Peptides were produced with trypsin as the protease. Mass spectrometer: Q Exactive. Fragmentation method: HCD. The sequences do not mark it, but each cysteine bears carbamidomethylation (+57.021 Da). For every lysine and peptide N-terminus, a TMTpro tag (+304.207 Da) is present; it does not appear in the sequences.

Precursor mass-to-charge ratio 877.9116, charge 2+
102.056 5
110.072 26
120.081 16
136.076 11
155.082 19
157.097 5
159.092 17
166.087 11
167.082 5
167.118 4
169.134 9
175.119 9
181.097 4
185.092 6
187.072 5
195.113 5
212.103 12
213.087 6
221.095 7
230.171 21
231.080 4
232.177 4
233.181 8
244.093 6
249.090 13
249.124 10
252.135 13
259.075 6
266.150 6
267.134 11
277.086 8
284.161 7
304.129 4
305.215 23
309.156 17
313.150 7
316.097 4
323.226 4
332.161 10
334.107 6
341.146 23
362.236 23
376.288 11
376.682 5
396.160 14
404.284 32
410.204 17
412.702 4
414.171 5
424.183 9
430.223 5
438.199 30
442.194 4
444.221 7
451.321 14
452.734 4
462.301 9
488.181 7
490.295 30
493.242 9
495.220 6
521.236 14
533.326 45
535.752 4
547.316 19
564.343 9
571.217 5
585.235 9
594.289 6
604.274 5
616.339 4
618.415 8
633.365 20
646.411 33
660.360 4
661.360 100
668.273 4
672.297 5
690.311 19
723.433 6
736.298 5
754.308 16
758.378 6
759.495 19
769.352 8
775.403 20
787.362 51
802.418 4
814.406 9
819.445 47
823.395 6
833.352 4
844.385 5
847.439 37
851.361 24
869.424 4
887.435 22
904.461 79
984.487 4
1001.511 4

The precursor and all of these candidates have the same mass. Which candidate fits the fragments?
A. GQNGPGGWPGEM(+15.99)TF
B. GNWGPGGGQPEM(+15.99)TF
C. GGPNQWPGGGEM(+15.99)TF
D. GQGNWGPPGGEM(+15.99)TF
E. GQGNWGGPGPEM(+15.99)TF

The answer is GQGNWGPPGGEM(+15.99)TF, option D. Per candidate, the matched b and y ions number 6 for A, 4 for B, 4 for C, 12 for D and 10 for E.

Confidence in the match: 0.99
Interpreted peaks:
166.087 → y1
267.134 → y2
414.171 → y3
754.308 → y7
851.361 → y8
362.236 → b1
490.295 → b2
547.316 → b3
661.360 → b4
847.439 → b5
904.461 → b6
1001.511 → b7
249.124 → y2-H2O
396.160 → y3-H2O
690.311 → y7-CH4SO
736.298 → y7-H2O
787.362 → y8-CH4SO
833.352 → y8-H2O
844.385 → y9-CH4SO
887.435 → b6-NH3
984.487 → b7-NH3
462.301 → a2
633.365 → a4
819.445 → a5
212.103 → int PGG
244.093 → int GGE
252.135 → int GPP
309.156 → int GPPG
316.097 → int GEM(+15.99)-H2O
334.107 → int GEM(+15.99)
341.146 → int PGGE
438.199 → int PPGGE
488.181 → int PGGEM(+15.99)
585.235 → int PPGGEM(+15.99)
102.056 → immonium E
120.081 → immonium F
159.092 → immonium W
305.215 → intact tag